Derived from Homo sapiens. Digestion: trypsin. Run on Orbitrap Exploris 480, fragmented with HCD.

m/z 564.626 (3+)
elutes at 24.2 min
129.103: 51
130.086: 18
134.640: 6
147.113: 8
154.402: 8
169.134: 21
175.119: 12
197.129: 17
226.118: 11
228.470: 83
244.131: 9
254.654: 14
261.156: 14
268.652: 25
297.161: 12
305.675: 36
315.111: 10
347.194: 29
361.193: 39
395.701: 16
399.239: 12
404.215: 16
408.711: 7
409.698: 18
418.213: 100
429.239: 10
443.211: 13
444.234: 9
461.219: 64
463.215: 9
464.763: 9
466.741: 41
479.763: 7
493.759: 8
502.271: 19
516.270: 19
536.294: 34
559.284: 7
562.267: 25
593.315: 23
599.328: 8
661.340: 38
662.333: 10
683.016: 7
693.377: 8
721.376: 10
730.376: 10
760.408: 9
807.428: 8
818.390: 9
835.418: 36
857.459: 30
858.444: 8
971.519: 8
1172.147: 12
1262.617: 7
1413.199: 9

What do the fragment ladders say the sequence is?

Neutral mass 1690.856 Da (precursor m/z 564.626, 3+).

For the y series, read from the C-terminus and start from water plus a proton (19.018):
y1 147.113: +128.095 = K
y2 261.156: +114.043 = N
y4 461.219: +200.063 = tentatively A + E, or C + P, order unknown
y5 562.267: +101.048 = T
y6 661.340: +99.073 = V
y7 760.408: +99.068 = V
y8 857.459: +97.051 = P
From: last y ion; to: whole peptide (MH+); difference: 834.40 = a gap of unknown composition

From the N-terminus, the b series, with one proton (1.007) as its origin:
b(n) 399.239: +398.232 = a gap of unknown composition
b(n) 536.294: +137.055 = H
b(n) 593.315: +57.021 = G
b(n) 721.376: +128.061 = Q
b(n) 835.418: +114.042 = N

Partial sequence: <398.232>HGQNPVVT<200.063>NK.

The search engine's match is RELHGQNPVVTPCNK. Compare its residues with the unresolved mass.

- REL: calculated 398.228, observed 398.232
- PC: calculated 200.062, observed 200.063
Its calculated mass is 1690.857 Da, and the precursor gives 1690.856.

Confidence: confident
Labelled peaks:
129.103	y1-H2O
130.086	y1-NH3
147.113	y1
169.134	internal PV-CO
197.129	internal PV
244.131	y2-NH3
261.156	y2
268.652	b4 2+
297.161	b5 2+
315.111	internal PCN
361.193	b6 2+
399.239	b3
409.698	b7-NH3 2+
418.213	b7 2+
429.239	y8 2+
443.211	y4-H2O
461.219	y4
466.741	b8 2+
516.270	b9 2+
536.294	b4
562.267	y5
593.315	b5
661.340	y6
693.377	a6
721.376	b6
760.408	y7
807.428	a7
818.390	b7-NH3
835.418	b7
857.459	y8